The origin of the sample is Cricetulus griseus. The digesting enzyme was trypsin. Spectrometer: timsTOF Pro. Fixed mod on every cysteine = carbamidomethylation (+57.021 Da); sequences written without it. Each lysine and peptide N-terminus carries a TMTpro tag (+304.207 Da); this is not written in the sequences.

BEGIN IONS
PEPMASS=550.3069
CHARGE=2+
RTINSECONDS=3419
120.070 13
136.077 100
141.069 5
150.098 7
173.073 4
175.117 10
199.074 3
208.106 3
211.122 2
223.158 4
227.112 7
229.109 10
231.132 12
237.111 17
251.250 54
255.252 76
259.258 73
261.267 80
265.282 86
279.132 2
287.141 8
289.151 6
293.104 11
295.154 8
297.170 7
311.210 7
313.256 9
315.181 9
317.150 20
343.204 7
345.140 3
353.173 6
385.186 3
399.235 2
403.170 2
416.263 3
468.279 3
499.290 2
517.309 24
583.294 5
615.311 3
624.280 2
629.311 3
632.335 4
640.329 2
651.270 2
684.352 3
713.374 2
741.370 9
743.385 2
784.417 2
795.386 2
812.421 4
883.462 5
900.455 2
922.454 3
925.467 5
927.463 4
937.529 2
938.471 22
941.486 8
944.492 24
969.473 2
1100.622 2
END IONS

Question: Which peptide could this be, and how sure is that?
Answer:
* YDTGAIR, 0.99

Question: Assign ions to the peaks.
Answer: imm(Y) (136.077); y1+ (175.117); DTGA internal (345.140); y4-NH3+ (399.235); y4+ (416.263); b1+ (468.279); y5-H2O+ (499.290); y5+ (517.309); b2+ (583.294); y6-NH3+ (615.311); y6+ (632.335); b3+ (684.352); a4+ (713.374); b4+ (741.370); a5+ (784.417); b5+ (812.421)

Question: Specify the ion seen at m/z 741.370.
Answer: m/z 741.370 is labelled b4+, which refers to the first 4 residues (YDTG), charge 1+.

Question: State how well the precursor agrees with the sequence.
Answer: m/z (calc) = 550.3070; error = -0.2 ppm.

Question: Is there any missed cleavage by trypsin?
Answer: No missed cleavages.